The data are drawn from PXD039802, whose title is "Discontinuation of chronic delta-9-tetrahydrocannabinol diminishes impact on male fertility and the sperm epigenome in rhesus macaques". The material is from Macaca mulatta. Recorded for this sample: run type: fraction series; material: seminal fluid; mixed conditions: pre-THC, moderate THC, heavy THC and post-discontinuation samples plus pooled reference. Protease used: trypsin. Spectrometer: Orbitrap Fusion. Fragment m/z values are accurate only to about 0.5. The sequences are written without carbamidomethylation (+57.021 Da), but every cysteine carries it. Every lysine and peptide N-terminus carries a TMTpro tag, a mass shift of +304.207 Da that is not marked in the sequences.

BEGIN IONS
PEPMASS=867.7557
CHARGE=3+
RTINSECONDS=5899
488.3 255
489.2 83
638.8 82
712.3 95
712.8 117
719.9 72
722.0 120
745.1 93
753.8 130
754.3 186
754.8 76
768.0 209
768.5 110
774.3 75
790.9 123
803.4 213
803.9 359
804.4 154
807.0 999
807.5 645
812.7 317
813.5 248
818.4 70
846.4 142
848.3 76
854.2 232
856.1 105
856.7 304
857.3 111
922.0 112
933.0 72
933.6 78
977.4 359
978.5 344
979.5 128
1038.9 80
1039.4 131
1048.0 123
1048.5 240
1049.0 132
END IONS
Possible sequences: unknown
Precursor neutral mass: 2600.245 Da